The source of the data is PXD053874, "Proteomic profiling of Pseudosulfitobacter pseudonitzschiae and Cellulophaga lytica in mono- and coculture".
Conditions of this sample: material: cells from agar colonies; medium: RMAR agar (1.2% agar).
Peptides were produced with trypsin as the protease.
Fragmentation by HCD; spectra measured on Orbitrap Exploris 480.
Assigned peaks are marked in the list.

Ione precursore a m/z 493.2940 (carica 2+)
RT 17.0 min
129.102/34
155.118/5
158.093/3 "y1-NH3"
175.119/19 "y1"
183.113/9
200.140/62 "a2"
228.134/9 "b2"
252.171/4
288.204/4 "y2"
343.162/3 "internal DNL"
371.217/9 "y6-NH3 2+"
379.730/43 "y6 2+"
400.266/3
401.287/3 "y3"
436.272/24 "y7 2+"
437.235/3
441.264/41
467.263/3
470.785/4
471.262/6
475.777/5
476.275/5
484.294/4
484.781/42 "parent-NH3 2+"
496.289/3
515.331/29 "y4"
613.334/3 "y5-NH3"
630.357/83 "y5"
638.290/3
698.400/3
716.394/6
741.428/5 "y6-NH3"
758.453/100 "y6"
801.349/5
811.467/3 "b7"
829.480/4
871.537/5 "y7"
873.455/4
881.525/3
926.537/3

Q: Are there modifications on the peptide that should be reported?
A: None.

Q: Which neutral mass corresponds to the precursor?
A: 984.573 Da, found by subtracting 1.00728 from the m/z and multiplying the difference by 2.

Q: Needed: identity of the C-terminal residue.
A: R, arginine.

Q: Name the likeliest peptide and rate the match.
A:
  NLKDNLIR [99%]

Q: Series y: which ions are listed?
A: y1, y2, y3, y4, y5, y6 and y7.

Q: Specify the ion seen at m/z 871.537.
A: The identity of the m/z 871.537 peak is y7: the last 7 residues (LKDNLIR), charge 1+.